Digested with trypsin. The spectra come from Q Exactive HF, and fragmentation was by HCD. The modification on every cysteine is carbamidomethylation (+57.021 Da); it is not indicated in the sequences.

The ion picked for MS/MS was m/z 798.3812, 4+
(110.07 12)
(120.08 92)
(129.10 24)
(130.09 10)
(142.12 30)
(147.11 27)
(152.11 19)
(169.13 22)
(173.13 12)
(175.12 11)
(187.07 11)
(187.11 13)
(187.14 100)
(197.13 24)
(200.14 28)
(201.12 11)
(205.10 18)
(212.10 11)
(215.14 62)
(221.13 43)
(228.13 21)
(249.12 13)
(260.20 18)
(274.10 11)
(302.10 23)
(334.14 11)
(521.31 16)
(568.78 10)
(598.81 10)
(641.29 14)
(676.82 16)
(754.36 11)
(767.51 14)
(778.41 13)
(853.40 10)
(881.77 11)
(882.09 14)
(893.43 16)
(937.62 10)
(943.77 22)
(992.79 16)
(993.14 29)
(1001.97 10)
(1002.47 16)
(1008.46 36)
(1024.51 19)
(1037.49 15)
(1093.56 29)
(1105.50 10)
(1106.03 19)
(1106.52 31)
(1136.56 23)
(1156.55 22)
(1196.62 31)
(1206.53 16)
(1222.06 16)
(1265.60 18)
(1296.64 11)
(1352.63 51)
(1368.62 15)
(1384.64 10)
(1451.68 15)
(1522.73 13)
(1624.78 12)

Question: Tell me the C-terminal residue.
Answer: Lysine, K.

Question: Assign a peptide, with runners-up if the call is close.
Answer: LTFGESLMTHAMTFTAVSEKDDQEGGFIK
Est. probability: 0.99

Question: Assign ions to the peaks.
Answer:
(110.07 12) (H immonium)
(120.08 92) (F immonium)
(129.10 24) (y1-H2O)
(130.09 10) (y1-NH3)
(142.12 30) (unassigned)
(147.11 27) (y1)
(152.11 19) (unassigned)
(169.13 22) (unassigned)
(173.13 12) (int SL-CO)
(175.12 11) (unassigned)
(187.07 11) (int GE)
(187.11 13) (unassigned)
(187.14 100) (a2)
(197.13 24) (b2-H2O)
(200.14 28) (unassigned)
(201.12 11) (int SL)
(205.10 18) (int FG)
(212.10 11) (unassigned)
(215.14 62) (b2)
(221.13 43) (int TF-CO)
(228.13 21) (unassigned)
(249.12 13) (int TF)
(260.20 18) (y2)
(274.10 11) (int GES)
(302.10 23) (unassigned)
(334.14 11) (int FGE)
(521.31 16) (y5)
(568.78 10) (y10++)
(598.81 10) (unassigned)
(641.29 14) (unassigned)
(676.82 16) (y12++)
(754.36 11) (unassigned)
(767.51 14) (unassigned)
(778.41 13) (y7)
(853.40 10) (unassigned)
(881.77 11) (unassigned)
(882.09 14) (unassigned)
(893.43 16) (y8)
(937.62 10) (unassigned)
(943.77 22) (y26+++)
(992.79 16) (y27+++)
(993.14 29) (unassigned)
(1001.97 10) (y18++)
(1002.47 16) (y18++ M+1)
(1008.46 36) (y9)
(1024.51 19) (unassigned)
(1037.49 15) (y19++)
(1093.56 29) (unassigned)
(1105.50 10) (unassigned)
(1106.03 19) (y20++)
(1106.52 31) (unassigned)
(1136.56 23) (y10)
(1156.55 22) (y21++)
(1196.62 31) (unassigned)
(1206.53 16) (unassigned)
(1222.06 16) (y22++)
(1265.60 18) (y11)
(1296.64 11) (unassigned)
(1352.63 51) (y12)
(1368.62 15) (unassigned)
(1384.64 10) (unassigned)
(1451.68 15) (y13)
(1522.73 13) (y14)
(1624.78 12) (unassigned)

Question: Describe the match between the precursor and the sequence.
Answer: That is an error of -1.3 ppm, since the calculated m/z is 798.3822.

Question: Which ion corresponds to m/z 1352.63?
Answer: m/z 1352.63 is identified as y12, representing the last 12 residues (SEKDDQEGGFIK), charge 1+.